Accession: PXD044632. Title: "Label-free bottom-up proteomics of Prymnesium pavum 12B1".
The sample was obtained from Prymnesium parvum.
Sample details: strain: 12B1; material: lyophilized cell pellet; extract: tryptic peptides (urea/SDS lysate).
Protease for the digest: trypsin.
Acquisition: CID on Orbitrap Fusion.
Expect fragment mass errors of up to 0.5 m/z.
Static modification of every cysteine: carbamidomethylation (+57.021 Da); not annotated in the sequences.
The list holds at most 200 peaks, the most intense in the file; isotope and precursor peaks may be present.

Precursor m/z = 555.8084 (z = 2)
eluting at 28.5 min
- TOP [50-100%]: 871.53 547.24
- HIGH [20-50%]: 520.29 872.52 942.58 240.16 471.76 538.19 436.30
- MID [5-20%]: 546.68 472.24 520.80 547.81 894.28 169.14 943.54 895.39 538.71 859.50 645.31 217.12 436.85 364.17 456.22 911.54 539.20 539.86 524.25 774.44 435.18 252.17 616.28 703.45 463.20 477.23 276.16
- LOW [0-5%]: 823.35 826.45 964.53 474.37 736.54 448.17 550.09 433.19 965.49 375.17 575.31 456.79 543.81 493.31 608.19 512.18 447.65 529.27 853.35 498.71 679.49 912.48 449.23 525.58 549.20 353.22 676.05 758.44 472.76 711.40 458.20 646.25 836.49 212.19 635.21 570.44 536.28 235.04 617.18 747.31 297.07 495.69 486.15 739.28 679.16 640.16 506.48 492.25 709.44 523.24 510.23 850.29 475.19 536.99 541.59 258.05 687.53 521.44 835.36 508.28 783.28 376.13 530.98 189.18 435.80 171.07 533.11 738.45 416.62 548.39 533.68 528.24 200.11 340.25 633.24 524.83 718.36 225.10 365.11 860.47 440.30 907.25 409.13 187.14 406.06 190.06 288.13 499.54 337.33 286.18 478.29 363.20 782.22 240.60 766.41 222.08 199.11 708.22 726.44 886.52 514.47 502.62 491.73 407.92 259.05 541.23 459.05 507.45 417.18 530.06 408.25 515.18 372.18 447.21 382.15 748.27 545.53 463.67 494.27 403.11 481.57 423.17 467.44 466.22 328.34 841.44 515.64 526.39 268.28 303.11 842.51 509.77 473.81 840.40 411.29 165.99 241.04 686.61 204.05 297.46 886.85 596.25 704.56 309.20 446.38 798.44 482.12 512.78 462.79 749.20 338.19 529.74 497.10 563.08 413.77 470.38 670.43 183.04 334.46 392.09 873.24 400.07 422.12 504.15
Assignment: APAPAQTVVEK [99%]
PTMs: none
Molecular formula: C49H83N13O16
Calculated mass: 1109.6081 Da
Mass error: -5.2 ppm
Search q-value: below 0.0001
Organism: Prymnesium parvum
Order taken from the database: none
Labelled peaks: 276.16 y2, 375.17 y3, 474.37 y4, 575.31 y5, 703.45 y6, 774.44 y7, 871.53 y8, 436.30 y8++, 942.58 y9, 471.76 y9++, 520.29 y10++, 169.14 b2, 240.16 b3, 536.28 b6, 736.54 b8, 964.53 b10, 456.22 y4-H2O, 212.19 a3, 547.24 p-H2O++, 704.56 y6 isotope, 872.52 y8 isotope, 943.54 y9 isotope